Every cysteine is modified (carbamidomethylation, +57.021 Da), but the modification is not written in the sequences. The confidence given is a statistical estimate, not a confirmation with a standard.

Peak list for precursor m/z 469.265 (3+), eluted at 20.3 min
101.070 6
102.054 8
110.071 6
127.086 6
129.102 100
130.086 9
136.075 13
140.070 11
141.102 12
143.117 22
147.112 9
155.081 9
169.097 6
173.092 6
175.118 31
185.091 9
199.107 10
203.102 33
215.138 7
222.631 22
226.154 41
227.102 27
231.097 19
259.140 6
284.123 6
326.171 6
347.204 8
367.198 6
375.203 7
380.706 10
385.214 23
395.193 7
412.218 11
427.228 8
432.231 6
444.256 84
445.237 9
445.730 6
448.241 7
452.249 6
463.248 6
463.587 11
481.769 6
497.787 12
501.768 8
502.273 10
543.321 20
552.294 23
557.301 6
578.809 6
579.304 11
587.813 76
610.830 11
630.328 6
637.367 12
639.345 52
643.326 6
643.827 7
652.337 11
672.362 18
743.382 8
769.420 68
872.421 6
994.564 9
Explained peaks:
y1+: 175.118
y3+: 347.204
y4+: 444.256
y4++: 222.631
y5+: 543.321
y6+: 672.362
y7+: 769.420
y7++: 385.214
y9+: 994.564
y9++: 497.787
y11++: 610.830
y12++: 639.345
b4+: 412.218
b6+: 637.367
b8++: 432.231
b9++: 481.769
y2-NH3+: 259.140
y4-NH3+: 427.228
b2-NH3+: 169.097
b4-NH3+: 395.193
b11-NH3++: 557.301
precursor-NH3+++: 463.587
int GP-CO: 127.086
int GP: 155.081
int AT: 173.092
int PE-CO: 199.107
int PK: 226.154
int PE: 227.102
int GPE: 284.123
int PEV: 326.171
int PEPK: 452.249
Imm-E: 102.054
Sequence: KGPEPKPEVPATR, 99%
Matched intensity: 54%; Organism: Mus musculus; Neutral mass: 1404.773 Da

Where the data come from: Source organism: Mus musculus. Sample details: material: keratinocytes; genotype: Cre-inducible TurboID-MAP3K1 transgenic. Proteolytic enzyme: trypsin. The fragmentation method was HCD, and the measurements were made on Orbitrap Eclipse.